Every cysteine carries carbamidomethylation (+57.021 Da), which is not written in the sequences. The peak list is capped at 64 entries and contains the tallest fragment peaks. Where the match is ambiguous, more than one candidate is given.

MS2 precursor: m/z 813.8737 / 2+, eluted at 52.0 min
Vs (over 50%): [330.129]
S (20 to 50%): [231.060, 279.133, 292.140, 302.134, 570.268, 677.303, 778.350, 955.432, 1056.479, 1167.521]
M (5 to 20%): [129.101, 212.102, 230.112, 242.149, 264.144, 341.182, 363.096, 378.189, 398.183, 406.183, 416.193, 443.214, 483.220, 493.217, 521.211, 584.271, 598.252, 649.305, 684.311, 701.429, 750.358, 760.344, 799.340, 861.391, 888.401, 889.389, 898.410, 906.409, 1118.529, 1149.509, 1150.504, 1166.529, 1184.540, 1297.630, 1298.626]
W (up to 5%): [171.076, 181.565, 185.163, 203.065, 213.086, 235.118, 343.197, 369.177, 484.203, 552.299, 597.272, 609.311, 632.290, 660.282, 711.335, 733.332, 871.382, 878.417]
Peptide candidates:
- DDVIQTGVDNPGHPY (confidence 0.99)
Elemental formula: C70H103N19O26
Precursor error: +0.4 ppm
Interpreted peaks: b3+ = 330.129, y5+ = 570.268, b2+ = 231.060, y10+ = 1056.479, y2+ = 279.133, y9+ = 955.432, a3+ = 302.134, int(PGH) = 292.140, y11-NH3+ = 1167.521, y6+ = 684.311, b4+ = 443.214, y7+ = 799.340, int(IQ) = 242.149, y11+ = 1184.540, y12++ = 649.305, y3+ = 416.193, int(NPGH) = 406.183, y11-H2O+ = 1166.529, y3-H2O+ = 398.183, int(NP) = 212.102, int(QT) = 230.112, y12+ isotope = 1298.626, y12+ = 1297.630, y8+ = 898.410, a2+ = 203.065, int(HP) = 235.118, int(IQT) = 343.197, b7-H2O+ = 711.335

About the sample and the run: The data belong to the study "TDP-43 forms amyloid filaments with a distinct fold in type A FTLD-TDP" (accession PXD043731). Sampled organism(s): Homo sapiens. Enzyme: chymotrypsin. The measurements used Orbitrap Eclipse as the mass spectrometer and HCD for fragmentation.